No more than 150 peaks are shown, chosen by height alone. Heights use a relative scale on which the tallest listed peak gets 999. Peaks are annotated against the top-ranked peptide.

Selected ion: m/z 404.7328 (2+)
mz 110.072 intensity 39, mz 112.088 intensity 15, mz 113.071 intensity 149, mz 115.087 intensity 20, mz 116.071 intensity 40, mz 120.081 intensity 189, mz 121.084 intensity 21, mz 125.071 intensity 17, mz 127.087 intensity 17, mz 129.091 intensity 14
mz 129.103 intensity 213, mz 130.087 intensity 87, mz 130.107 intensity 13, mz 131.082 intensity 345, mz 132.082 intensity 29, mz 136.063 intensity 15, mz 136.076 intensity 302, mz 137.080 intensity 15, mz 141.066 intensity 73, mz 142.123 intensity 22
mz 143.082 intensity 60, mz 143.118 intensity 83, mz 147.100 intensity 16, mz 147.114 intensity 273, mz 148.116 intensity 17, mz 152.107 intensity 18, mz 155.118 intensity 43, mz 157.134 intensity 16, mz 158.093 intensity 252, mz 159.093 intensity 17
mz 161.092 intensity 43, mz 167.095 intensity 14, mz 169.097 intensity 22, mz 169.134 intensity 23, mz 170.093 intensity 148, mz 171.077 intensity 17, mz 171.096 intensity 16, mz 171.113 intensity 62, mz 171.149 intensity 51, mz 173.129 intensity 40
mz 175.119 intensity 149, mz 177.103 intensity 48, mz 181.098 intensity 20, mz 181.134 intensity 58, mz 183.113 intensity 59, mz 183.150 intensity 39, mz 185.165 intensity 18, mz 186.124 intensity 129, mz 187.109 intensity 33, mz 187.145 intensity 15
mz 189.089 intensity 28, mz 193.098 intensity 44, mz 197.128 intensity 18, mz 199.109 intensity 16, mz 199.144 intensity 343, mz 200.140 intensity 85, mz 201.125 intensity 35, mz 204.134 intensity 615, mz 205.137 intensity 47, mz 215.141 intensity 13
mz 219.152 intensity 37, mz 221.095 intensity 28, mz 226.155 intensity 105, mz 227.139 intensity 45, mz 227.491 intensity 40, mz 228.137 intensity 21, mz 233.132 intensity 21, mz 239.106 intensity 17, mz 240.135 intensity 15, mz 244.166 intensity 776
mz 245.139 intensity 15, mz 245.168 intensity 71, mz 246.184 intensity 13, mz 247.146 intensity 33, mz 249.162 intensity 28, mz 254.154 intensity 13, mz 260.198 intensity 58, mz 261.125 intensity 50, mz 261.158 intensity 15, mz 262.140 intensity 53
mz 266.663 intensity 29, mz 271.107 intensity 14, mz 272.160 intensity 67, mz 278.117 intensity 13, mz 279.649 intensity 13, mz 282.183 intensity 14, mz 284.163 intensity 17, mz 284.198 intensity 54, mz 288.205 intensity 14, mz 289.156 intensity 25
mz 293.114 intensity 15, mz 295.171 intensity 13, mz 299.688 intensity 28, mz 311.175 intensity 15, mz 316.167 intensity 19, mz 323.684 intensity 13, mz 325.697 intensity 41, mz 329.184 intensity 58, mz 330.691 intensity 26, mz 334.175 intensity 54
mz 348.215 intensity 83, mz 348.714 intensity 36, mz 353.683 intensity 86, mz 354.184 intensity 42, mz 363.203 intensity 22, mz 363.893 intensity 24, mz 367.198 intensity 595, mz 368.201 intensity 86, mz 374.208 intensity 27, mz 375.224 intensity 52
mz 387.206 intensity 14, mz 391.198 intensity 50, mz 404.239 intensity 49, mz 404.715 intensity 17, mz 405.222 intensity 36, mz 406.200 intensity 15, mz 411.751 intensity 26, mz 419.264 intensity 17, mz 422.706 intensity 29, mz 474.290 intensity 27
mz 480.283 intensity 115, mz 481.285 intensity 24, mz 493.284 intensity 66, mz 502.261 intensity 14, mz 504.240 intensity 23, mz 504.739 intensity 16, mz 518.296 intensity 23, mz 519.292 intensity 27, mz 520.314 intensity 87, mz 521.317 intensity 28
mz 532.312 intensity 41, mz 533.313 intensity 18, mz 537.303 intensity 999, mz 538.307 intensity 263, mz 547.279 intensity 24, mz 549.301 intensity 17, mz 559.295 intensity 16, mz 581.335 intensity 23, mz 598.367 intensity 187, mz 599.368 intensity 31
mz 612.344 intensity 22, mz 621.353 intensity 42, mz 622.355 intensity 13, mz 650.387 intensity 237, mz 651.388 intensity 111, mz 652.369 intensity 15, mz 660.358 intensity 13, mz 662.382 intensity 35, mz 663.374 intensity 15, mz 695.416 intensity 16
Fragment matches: 147.114 y1+ +K, 204.134 y2+ +G, 367.198 y3+ +Y, 480.283 y4+ +L, 537.303 y5+ +G, 650.387 y6+ +L, 325.697 y6++, 272.160 b2+ +(+57.02)-TL, 329.184 b3+ +G, 129.103 y1-H2O+, 130.087 y1-NH3+, 186.124 y2-H2O+, 187.109 y2-NH3+, 254.154 b2-H2O+, 311.175 b3-H2O+, 131.082 a1+, 244.166 a2+, 143.118 internal-LG-CO, 171.113 internal-LG, 284.198 internal-LGL, 334.175 internal-GLY, 391.198 internal-GLYG, 136.076 Imm-Y, 130.107 y1-H2O+ 13C, 137.080 Imm-Y 13C, 148.116 y1+ 13C, 205.137 y2+ 13C, 245.168 a2+ 13C, 368.201 y3+ 13C, 481.285 y4+ 13C, 538.307 y5+ 13C, 651.388 y6+ 13C
Peptide call: (+57.02)-TLGLYGK
ID confidence: fairly high, 85%
Other contenders: none in contention
PTMs: carbamidomethylation on the N-terminus; Chemical formula: C37H61N9O11; Calculated mass: 807.4491 Da; Mass error: +2.5 ppm; Cleavages seen: 6 of 6; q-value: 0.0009

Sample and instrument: In terms of species, the sample is from Homo sapiens. The study asks how loss of the VHL E3 ligase drives clear cell renal cell carcinoma, and proposes that VHL binds the m6A demethylase FTO and acts as an adaptor for CK2 phosphorylation of FTO. Two proteomics runs are deposited, likely from interaction or phosphorylation analysis of cultured cells. Digestion enzyme: trypsin. Spectra from Q Exactive HF, fragmentation method HCD.